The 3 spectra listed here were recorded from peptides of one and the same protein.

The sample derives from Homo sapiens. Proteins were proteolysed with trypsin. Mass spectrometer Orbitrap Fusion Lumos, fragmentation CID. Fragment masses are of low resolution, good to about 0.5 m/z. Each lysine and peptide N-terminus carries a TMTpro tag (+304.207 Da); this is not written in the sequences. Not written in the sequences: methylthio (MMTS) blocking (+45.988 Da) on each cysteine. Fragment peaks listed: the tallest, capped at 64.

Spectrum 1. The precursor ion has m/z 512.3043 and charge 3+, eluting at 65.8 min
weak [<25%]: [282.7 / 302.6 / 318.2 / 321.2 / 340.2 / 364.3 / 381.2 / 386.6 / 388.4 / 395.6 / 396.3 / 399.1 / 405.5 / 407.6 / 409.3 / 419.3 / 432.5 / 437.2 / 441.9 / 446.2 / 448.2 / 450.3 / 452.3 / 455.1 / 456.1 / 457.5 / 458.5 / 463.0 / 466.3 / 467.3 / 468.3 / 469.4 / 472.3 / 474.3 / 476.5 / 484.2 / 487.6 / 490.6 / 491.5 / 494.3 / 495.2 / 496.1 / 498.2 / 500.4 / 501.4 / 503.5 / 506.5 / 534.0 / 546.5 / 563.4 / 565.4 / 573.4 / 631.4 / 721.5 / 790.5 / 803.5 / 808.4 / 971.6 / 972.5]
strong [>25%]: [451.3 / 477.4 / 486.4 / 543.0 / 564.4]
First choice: DSITSYLK (98%)
Annotated peaks: 451.3 (y1) | 564.4 (y2) | 721.5 (b4) | 808.4 (b5) | 971.6 (b6) | 486.4 (b6^2+) | 543.0 (b7^2+) | 477.4 (b6-18^2+) | 452.3 (y1 M+1) | 565.4 (y2 M+1) | 972.5 (b6 M+1)

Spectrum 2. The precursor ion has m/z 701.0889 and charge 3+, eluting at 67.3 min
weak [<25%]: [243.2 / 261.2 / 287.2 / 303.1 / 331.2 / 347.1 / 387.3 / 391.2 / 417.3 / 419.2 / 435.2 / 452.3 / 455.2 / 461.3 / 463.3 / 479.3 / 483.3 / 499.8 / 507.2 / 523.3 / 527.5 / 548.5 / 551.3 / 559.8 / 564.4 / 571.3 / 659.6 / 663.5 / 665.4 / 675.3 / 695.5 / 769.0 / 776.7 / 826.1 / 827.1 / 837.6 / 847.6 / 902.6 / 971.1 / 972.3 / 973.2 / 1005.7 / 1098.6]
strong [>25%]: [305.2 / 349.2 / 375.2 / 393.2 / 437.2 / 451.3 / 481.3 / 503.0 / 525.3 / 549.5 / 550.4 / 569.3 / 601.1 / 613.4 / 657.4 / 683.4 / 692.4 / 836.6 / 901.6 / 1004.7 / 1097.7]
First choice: VGLQAQPVPDEIVK (99%)
Annotated peaks: 451.3 (y1) | 550.4 (y2) | 663.5 (y3) | 1004.7 (y6) | 503.0 (y6^2+) | 601.1 (y8^2+) | 665.4 (y9^2+) | 461.3 (b2) | 901.6 (b6) | 499.8 (b7^2+) | 1097.7 (b8) | 549.5 (b8^2+) | 776.7 (b12^2+) | 826.1 (b13^2+) | 452.3 (y1 M+1) | 551.3 (y2 M+1) | 902.6 (b6 M+1) | 1005.7 (y6 M+1) | 1098.6 (b8 M+1)

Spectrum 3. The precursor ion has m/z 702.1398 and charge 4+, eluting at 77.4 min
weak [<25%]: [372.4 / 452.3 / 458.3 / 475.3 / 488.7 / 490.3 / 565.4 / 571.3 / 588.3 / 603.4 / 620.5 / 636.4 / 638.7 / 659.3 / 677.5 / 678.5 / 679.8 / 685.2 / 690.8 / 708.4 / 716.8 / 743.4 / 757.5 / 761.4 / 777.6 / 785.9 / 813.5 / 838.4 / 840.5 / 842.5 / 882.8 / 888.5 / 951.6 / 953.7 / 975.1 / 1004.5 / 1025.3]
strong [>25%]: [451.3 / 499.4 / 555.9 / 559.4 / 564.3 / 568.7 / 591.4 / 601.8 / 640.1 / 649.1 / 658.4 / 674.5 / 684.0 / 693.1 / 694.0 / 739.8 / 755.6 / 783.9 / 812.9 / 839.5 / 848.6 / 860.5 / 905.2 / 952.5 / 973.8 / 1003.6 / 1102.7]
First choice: QGIASVHLAAQEGHVDMVSLLLGR (99%)
Annotated peaks: 458.3 (y4) | 571.3 (y5) | 658.4 (y6) | 757.5 (y7) | 888.5 (y8) | 1003.6 (y9) | 1102.7 (y10) | 620.5 (y11^2+) | 649.1 (y12^2+) | 777.6 (y14^2+) | 812.9 (y15^2+) | 848.6 (y16^2+) | 905.2 (y17^2+) | 973.8 (y18^2+) | 490.3 (b2) | 603.4 (b3) | 674.5 (b4) | 761.4 (b5) | 860.5 (b6) | 499.4 (b7^2+) | 555.9 (b8^2+) | 591.4 (b9^2+) | 755.6 (b12^2+) | 783.9 (b13^2+) | 568.7 (b14^3+) | 1025.3 (b17^2+) | 684.0 (b17^3+) | 842.5 (b6-18) | 640.1 (b16^3+ or y12-18^2+) | 659.3 (y6 M+1) | 1004.5 (y9 M+1)

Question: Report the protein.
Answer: Ankyrin-3 (ANK3, Q12955).